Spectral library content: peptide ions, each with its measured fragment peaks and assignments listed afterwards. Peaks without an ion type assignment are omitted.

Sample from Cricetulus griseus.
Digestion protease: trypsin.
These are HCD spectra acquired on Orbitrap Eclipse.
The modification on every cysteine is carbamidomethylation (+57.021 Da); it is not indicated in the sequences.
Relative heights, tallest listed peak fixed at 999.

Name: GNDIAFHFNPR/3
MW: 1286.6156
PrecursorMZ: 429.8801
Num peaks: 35
120.08 126 Imm-F
144.08 21 a2
155.05 144 b2-17
172.07 159 b2
175.12 45 y1
185.13 23 int. IA
191.12 115 int. AF-28
201.12 210 int. DI-28
219.11 24 int. AF
229.12 120 int. DI
230.08 27 int. ND
255.15 69 y2-17
257.14 62 int. FH-28
262.12 27 int. FN
269.09 63 b3-18
270.07 92 b3-17
272.17 130 y2
285.14 144 int. FH
287.10 109 b3
300.16 74 int. DIA
335.68 999 y5^2+
356.17 145 int. AFH
369.19 32 y3-17
386.22 168 y3
399.18 19 int. HFN
409.21 339 y6^2+
414.20 21 int. NDIA
444.73 569 y7^2+
501.27 117 y8^2+
533.29 789 y4
558.79 125 y9^2+
607.29 19 y10-17^2+
670.34 479 y5
817.41 167 y6
888.45 148 y7
Confidence in the match: 99%

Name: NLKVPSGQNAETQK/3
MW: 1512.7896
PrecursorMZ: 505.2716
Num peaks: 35
129.10 871 y1-18
130.09 137 y1-17
147.11 308 y1
186.09 158 int. GQ
200.14 868 a2
228.13 316 b2
230.11 128 int. TQ
258.15 139 y2-17
275.17 118 y2
339.20 209 b3-17
356.23 88 b3
370.17 142 int. PSGQ
376.22 394 y3
400.70 129 y7-18^2+
438.27 162 b4-17
455.30 526 b4
487.25 192 y4-18
521.74 198 y10-17^2+
530.26 485 y10^2+
571.28 92 y11-17^2+
576.30 607 y5
579.79 98 y11^2+
635.33 102 y12-17^2+
635.83 119 y12-17^2+ isotope
643.84 219 y12^2+
673.32 194 y6-17
690.34 999 y6
696.40 200 b7
801.37 114 y7-17
824.46 124 b8
858.40 99 y8-17
875.42 128 y8
962.45 118 y9
1042.48 159 y10-17
1059.51 238 y10
Confidence in the match: 99%